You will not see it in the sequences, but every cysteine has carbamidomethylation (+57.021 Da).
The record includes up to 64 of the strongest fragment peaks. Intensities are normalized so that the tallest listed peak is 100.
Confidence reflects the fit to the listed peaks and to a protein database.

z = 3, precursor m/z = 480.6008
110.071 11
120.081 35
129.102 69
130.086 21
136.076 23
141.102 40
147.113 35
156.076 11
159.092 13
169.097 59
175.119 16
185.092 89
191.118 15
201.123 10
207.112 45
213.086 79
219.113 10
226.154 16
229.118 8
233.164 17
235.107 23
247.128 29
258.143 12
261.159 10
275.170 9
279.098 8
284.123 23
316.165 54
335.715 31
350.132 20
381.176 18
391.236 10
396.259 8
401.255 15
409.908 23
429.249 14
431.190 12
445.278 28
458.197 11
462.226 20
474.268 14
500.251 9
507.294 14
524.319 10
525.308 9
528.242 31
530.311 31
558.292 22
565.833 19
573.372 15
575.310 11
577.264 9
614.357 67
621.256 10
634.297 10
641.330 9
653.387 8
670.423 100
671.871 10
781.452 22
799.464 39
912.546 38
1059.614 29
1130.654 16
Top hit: PDPAFIEPKGIQK, secure
PTMs: none | Formula: C67H106N16O19 | Share of listed intensity explained: 77% | Bond coverage: 11 of 12 | Residues whose order the peaks leave open: G10-I11
Peaks accounted for: 147.113 is y_1, 275.170 is y_2, 445.278 is y_4, 573.372 is y_5, 670.423 is y_6, 335.715 is y_6++, 799.464 is y_7, 912.546 is y_8, 1059.614 is y_9, 530.311 is y_9++, 1130.654 is y_10, 565.833 is y_10++, 614.357 is y_11++, 409.908 is y_11+++, 671.871 is y_12++, 213.086 is b_2, 381.176 is b_4, 528.242 is b_5, 641.330 is b_6, 129.102 is y_1-H2O, 130.086 is y_1-NH3, 258.143 is y_2-NH3, 781.452 is y_7-H2O, 185.092 is a_2, 500.251 is a_5, 141.102 is int PA-CO, 169.097 is int PA, 191.118 is int AF-CO, 219.113 is int AF, 226.154 is int PK, 233.164 is int FI-CO, 261.159 is int FI, 284.123 is int DPA, 316.165 is int PAF, 396.259 is int PKGI, 429.249 is int PAFI, 431.190 is int DPAF, 524.319 is int PKGIQ, 558.292 is int PAFIE, 120.081 is imm. F

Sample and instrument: The experiment used HCD for fragmentation. Sample: chemically synthesised peptides.